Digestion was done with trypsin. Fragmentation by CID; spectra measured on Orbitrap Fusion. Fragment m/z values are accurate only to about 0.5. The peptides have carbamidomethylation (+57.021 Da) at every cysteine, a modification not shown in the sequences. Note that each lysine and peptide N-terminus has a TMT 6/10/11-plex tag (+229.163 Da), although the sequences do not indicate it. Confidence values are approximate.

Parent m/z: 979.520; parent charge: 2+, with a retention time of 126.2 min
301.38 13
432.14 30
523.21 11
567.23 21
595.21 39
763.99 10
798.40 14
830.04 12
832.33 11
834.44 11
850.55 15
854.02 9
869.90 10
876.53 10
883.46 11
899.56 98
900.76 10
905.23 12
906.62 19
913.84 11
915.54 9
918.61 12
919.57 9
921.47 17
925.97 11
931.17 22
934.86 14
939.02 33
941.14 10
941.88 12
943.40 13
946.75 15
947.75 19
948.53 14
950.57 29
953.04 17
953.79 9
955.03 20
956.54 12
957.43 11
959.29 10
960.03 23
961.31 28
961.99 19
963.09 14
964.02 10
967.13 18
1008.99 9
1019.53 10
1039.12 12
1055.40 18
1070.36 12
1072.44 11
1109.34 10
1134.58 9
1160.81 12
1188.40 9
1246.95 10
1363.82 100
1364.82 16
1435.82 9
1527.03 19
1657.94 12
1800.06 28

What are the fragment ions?
523.21	y2
798.40	y4
1363.82	y9
1527.03	y10
763.99	y10 2+
1657.94	y11
301.38	b1
432.14	b2
595.21	b3
850.55	b6
1160.81	b8
1435.82	b10
567.23	a3
1364.82	y9 isotope

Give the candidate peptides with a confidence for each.
AMYPGTFYFQFK [confident]

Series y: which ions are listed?
y2, y4, y9, y10 and y11.

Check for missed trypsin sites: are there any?
Count: 0.

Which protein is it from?
DNA dC->dU-editing enzyme APOBEC-3C (APOBEC3C, Q9NRW3), residues 11 to 22.